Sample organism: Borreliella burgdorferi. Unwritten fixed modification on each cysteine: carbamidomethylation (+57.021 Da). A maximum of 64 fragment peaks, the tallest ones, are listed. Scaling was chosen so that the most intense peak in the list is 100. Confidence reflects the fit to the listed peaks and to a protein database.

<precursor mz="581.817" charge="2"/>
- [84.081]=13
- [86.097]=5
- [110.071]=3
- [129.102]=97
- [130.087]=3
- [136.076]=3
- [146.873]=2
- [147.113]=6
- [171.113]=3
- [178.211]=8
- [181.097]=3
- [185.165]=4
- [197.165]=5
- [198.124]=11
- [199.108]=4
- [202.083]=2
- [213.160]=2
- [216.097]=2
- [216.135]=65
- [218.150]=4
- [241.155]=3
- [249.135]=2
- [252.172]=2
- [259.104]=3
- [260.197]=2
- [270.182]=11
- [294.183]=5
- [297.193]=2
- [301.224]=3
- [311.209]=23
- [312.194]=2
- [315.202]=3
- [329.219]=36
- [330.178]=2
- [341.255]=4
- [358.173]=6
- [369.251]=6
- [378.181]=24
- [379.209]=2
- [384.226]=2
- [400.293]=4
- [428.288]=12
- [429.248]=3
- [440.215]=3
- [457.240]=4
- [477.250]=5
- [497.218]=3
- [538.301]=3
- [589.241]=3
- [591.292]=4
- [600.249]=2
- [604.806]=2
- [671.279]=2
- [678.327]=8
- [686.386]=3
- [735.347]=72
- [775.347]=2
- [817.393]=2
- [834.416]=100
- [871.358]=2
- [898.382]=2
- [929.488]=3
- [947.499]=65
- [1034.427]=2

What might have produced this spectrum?
SKIVGSNVCAK
Confidence in the match: confident, 99%

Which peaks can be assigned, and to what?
[(84.081, "immonium K-NH3"), (86.097, "immonium L/I"), (129.102, "y1-H2O"), (130.087, "y1-NH3"), (147.113, "y1"), (185.165, "internal IV-CO"), (198.124, "b2-H2O"), (199.108, "b2-NH3"), (202.083, "internal SN"), (213.160, "internal IV"), (216.135, "b2"), (218.150, "y2"), (259.104, "internal GSN"), (270.182, "internal IVG"), (301.224, "a3"), (311.209, "b3-H2O"), (312.194, "b3-NH3"), (329.219, "b3"), (341.255, "internal KIV"), (358.173, "internal VGSN"), (378.181, "y3"), (384.226, "b8-H2O++"), (400.293, "a4"), (428.288, "b4"), (477.250, "y4"), (538.301, "y10++"), (591.292, "y5"), (678.327, "y6"), (686.386, "b7"), (735.347, "y7"), (817.393, "y8-NH3"), (834.416, "y8"), (929.488, "y9-H2O"), (947.499, "y9")]

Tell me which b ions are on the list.
b2, b3, b4 and b7.

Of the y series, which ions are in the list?
y1, y2, y3, y4, y5, y6, y7, y8, y9 and y10.

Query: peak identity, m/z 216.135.
That peak, m/z 216.135, is b2: the first 2 residues (SK), charge 1+.

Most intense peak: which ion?
You are looking at y8 at m/z 834.416, which corresponds to the last 8 residues (VGSNVCAK), charge 1+.